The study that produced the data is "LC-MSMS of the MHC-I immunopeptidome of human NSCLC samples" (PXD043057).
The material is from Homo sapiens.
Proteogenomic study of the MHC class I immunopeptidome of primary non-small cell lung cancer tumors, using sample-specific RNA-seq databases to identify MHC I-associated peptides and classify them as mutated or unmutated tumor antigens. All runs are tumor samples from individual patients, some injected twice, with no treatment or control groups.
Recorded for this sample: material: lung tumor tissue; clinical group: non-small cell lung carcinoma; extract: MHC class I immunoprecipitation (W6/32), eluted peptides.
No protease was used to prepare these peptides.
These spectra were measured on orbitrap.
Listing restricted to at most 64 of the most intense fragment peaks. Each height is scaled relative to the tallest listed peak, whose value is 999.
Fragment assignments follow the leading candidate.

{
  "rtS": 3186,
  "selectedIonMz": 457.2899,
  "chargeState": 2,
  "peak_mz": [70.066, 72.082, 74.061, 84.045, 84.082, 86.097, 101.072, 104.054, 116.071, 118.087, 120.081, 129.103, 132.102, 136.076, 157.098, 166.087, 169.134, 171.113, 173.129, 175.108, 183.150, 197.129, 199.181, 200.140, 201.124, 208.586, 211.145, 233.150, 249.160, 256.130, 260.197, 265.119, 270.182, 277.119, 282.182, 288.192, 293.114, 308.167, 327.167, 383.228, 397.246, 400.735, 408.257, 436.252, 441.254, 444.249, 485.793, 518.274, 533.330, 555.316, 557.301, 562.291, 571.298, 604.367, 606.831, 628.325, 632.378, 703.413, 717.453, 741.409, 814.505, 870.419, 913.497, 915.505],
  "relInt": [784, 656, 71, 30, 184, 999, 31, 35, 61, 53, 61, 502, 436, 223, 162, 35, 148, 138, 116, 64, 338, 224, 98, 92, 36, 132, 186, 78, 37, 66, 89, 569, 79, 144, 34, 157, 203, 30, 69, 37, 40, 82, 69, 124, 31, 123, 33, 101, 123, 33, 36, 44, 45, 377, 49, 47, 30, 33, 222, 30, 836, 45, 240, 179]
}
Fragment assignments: y1 +L = 132.102 | y2 +K = 260.197 | y5 +TTA = 533.330 | y6 +A = 604.367 | y7 +I = 717.453 | y8 +P = 814.505 | b2 +VP = 197.129 | b8-NH3++ = 383.228 | a2 = 169.134 | internal PI-CO = 183.150 | internal AK = 200.140 | internal PI = 211.145 | internal PIA = 282.182 | internal PIATTA = 555.316 | P immonium = 70.066 | V immonium = 72.082 | T immonium = 74.061 | K-NH3 immonium = 84.082 | L/I immonium = 86.097
Best match: VPIATTAKL
ID confidence: near certain
PTMs: none | Chemical formula: C42H76N10O12 | Theoretical neutral mass: 912.5644 Da | Matched intensity: 56% | Cleavages seen: 6 of 8 | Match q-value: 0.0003 | Taxon: Homo sapiens | Residues whose order the peaks leave open: T5-A7